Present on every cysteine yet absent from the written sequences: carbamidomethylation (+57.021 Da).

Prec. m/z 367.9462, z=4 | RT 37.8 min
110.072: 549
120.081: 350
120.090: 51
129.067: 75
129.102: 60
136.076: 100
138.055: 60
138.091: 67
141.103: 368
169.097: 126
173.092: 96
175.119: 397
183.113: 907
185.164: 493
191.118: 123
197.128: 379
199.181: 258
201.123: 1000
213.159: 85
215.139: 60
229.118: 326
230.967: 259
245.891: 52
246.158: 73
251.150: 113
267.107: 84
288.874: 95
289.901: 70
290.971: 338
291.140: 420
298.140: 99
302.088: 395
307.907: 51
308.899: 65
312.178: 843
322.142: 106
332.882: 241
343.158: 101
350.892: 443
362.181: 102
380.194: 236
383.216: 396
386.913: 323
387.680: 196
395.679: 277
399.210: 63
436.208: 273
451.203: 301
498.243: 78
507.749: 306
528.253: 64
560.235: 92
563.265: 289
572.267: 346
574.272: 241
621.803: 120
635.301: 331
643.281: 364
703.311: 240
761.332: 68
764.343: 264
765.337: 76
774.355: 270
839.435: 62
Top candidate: ILVELHEHDHAR, 0.99
Mods: none | Monoisotopic mass: 1467.7583 Da | Intensity explained: 27% | Bond coverage: 10 of 11 | Measured neutral mass: 1467.756 Da | Stretches of unproven order: none
Peak assignments: 110.072 (imm(H)), 175.119 (y1), 199.181 (a2), 246.158 (y2), 362.181 (int(ELH-H2O)), 380.194 (int(ELH)), 383.216 (y3), 451.203 (y7(2+)), 498.243 (y4), 507.749 (y8(2+)), 563.265 (y9-H2O(2+)), 572.267 (y9(2+)), 621.803 (y10(2+)), 635.301 (y5), 764.343 (y6)

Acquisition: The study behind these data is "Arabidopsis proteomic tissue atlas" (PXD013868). The origin of the sample is Arabidopsis thaliana. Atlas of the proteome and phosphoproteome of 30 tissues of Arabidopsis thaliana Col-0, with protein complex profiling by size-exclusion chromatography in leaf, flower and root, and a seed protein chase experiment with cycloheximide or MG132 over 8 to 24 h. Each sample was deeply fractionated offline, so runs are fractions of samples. Enzyme: trypsin. These are HCD spectra acquired on Q Exactive HF.